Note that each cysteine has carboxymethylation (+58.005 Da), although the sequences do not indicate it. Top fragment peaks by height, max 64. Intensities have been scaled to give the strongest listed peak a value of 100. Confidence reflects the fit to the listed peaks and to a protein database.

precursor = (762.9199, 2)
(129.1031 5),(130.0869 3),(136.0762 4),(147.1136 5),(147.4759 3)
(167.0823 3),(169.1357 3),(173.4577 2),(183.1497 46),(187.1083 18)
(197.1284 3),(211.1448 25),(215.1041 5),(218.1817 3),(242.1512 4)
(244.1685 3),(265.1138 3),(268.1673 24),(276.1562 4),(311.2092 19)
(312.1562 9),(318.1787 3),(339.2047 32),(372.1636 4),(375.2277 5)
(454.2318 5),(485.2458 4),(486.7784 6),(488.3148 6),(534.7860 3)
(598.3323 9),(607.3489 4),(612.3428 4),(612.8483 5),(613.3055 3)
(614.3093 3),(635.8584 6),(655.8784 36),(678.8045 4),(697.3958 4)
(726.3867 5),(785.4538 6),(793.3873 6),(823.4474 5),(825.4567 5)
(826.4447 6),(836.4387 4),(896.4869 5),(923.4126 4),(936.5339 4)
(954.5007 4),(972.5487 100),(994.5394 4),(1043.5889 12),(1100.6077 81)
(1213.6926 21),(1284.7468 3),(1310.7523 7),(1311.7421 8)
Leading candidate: DVPLGAPLCIIVEK
Posterior probability: 99%
Calculated mass: 1523.8269 Da | Precursor error: -1.1 ppm | Matched intensity: 77% | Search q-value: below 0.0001 | Neutral mass: 1523.825 Da | Order not shown by the fragments: D1-V2, P7-I10
What each peak is: 147.1136: y1+; 276.1562: y2+; 375.2277: y3+; 488.3148: y4+; 972.5487: y8+; 486.7784: y8++; 1043.5889: y9+; 1100.6077: y10+; 1213.6926: y11+; 607.3489: y11++; 1310.7523: y12+; 655.8784: y12++; 215.1041: b2+; 312.1562: b3+; 129.1031: y1-H2O+; 130.0869: y1-NH3+; 187.1083: a2+; 169.1357: VP-CO internal; 183.1497: PL-CO internal; 197.1284: VP internal; 211.1448: PL internal; 242.1512: LGA internal; 268.1673: PLG internal; 339.2047: PLGA internal; 372.1636: PLC internal; 485.2458: PLCI internal; 598.3323: PLCII internal; 697.3958: PLCIIV internal

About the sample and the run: Organism: Mus musculus. Sample conditions: material: CD4+ T cells. The enzyme used for digestion was trypsin. Acquisition instrument: Orbitrap Fusion.